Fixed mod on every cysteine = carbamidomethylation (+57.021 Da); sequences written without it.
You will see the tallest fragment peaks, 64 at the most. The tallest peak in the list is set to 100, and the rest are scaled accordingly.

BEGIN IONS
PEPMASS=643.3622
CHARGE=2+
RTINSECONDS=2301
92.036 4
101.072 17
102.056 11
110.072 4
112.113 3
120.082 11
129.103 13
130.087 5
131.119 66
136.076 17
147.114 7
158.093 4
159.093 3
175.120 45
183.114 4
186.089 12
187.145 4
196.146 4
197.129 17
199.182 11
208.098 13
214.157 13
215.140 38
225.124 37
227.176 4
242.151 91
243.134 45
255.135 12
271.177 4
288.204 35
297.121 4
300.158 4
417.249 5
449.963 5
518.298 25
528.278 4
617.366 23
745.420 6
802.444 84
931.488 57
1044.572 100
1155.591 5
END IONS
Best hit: LQLEGQVTELR, probability 0.99
PTMs: none | Molecular formula: C55H96N16O19 | Calculated mass: 1284.7038 Da | Mass error: +4.7 ppm | Cleavages seen: 9 of 10 | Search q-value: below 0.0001 | Precursor neutral mass: 1284.710 Da
Interpreted peaks: y1 = 175.120 | y2 = 288.204 | y3 = 417.249 | y4 = 518.298 | y5 = 617.366 | y6 = 745.420 | y7 = 802.444 | y8 = 931.488 | y9 = 1044.572 | b2 = 242.151 | y1-NH3 = 158.093 | y2-NH3 = 271.177 | b2-NH3 = 225.124 | a2 = 214.157 | internal GQ = 186.089 | internal LE-CO = 215.140 | internal LE = 243.134 | internal LEG = 300.158 | Imm-Q = 101.072 | Imm-E = 102.056

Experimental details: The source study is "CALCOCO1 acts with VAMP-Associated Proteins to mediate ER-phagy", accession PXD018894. Derived from Homo sapiens. Sample details: strain: Flp-In T-REx HEK293; material: cell lysate; genotype: stable expression of EGFP-CALCOCO1; treatment: bait: EGFP-CALCOCO1; extract: GFP immunoprecipitate. Digestion was done with trypsin. Precursors were fragmented using HCD; instrument: Q Exactive.